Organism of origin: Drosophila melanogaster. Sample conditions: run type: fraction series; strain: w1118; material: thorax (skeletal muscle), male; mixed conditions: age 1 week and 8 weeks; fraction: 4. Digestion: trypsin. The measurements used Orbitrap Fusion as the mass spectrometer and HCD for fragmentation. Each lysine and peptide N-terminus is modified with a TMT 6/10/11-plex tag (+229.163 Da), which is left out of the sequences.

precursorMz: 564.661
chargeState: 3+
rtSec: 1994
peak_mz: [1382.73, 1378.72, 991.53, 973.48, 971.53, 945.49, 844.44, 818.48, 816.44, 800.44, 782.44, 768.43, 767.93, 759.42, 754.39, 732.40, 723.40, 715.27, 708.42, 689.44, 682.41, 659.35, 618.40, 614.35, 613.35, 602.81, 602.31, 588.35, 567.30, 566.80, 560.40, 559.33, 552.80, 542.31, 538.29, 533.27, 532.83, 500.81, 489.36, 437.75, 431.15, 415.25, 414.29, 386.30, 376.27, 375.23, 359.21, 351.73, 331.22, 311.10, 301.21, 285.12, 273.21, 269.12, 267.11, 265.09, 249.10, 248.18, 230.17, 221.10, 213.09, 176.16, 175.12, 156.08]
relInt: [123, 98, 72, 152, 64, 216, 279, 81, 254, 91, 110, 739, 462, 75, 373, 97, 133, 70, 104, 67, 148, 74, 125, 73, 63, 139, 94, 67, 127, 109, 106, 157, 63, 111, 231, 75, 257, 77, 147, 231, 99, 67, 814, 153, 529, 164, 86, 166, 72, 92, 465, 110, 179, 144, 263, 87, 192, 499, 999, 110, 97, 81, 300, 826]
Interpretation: KDGDEEALK, probability 90%
Modifications: only the fixed ones
Chemical formula: C65[13C]12H129N14[15N]3O24
Matched intensity: 22%
Bonds covered: 6 of 8
Source protein: Hsp90 co-chaperone Cdc37 (Cdc37, Q24276)
Position in protein: 71-79
Species: Drosophila melanogaster
Precursor neutral mass: 1690.961 Da
Ion assignments: tag ion = 230.17, b2++ = 351.73, y1 = 376.27, b4++ = 437.75, y2 = 489.36, y3 = 560.40, b6++ = 566.80, b6++ iso1 = 567.30, b7++ = 602.31, b7++ iso1 = 602.81, y4 = 689.44, y5 = 818.48